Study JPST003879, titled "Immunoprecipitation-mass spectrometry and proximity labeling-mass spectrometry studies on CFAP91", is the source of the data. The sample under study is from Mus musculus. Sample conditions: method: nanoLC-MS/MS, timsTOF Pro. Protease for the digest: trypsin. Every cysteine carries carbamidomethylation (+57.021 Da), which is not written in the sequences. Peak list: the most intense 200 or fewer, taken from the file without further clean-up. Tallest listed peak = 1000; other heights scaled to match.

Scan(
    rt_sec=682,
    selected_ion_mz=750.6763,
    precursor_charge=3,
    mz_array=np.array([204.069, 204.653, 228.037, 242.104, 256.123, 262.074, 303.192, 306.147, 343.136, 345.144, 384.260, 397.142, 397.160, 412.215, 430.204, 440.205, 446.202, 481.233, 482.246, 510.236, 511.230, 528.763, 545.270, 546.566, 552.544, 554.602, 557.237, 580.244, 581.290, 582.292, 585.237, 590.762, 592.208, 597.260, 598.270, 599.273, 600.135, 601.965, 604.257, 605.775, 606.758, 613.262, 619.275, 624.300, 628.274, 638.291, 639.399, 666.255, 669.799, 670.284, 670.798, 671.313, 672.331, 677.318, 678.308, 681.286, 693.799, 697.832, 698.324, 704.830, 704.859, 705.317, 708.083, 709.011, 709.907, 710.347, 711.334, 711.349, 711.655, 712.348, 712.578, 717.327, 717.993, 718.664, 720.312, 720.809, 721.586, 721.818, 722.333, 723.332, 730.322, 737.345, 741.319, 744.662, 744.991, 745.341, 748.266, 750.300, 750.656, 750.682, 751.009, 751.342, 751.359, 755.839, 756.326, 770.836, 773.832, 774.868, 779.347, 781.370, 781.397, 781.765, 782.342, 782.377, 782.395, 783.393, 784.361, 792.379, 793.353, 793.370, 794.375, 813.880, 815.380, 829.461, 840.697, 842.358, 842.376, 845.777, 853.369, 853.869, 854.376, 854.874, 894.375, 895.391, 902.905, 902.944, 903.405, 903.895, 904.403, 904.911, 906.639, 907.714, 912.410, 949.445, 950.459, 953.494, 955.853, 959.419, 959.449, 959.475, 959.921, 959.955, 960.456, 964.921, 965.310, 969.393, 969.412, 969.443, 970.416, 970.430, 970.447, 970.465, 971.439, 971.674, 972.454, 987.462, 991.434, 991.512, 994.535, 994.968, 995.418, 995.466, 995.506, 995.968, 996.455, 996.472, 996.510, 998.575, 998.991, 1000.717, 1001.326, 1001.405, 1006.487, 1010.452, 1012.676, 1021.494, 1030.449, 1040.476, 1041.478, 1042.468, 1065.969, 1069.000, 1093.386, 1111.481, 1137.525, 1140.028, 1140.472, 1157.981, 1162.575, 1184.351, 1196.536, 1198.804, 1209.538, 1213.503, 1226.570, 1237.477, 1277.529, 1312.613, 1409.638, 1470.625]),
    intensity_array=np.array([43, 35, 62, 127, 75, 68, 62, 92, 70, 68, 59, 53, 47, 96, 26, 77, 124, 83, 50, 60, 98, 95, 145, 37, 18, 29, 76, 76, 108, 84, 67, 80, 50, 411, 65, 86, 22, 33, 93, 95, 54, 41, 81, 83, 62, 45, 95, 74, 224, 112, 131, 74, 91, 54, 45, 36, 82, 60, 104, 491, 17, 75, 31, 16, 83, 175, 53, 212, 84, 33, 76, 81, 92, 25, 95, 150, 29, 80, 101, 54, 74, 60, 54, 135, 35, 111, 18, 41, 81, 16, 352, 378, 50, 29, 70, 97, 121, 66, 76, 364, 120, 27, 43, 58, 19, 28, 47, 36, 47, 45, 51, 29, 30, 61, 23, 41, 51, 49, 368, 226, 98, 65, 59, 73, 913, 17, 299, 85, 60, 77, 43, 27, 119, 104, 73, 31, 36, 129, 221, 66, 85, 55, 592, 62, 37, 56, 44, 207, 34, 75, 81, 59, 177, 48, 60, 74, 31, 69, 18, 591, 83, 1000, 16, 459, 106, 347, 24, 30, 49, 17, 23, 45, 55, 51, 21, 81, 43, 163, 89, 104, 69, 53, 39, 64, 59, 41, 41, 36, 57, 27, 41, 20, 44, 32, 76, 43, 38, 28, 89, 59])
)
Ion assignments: 510.236 (y4); 597.260 (y5); 710.347 (y6); 781.397 (y7); 912.410 (y8); 969.443 (y9); 1040.476 (y10); 704.830 (y14(2+)); 853.369 (y16(2+)); 902.905 (y17(2+)); 959.449 (y18(2+)); 994.968 (y19(2+)); 446.202 (b4); 545.270 (b5); 705.317 (b6); 842.358 (b7); 1111.481 (b10); 605.775 (b11(2+)); 669.799 (b13(2+)); 770.836 (b15(2+)); 580.244 (y5-NH3); 895.391 (y8-NH3); 1065.969 (y20-H2O(2+)); 744.662 (precursor-H2O(3+)); 744.991 (precursor-H2O(3+) 13C); 853.869 (y16(2+) 13C); 854.376 (y16(2+) 13C2); 854.874 (y16(2+) 13C3); 903.405 (y17(2+) 13C); 959.955 (y18(2+) 13C); 970.447 (y9 13C); 995.466 (y19(2+) 13C); 995.968 (y19(2+) 13C2); 996.472 (y19(2+) 13C3); 1041.478 (y10 13C)
Possible sequences:
1. TCAIVCHPN[Deamidated]GVAGMALSYDGR (confidence 95%)
Share of listed intensity explained: 41%
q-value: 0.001
Protein: Cilia- and flagella-associated protein 251 (Cfap251, E9Q743)
Location: 1034-1054
Organism: Mus musculus
Precursor neutral mass: 2249.007 Da
Residues whose order the peaks leave open: T1-C2, P8-G10, Y18-R21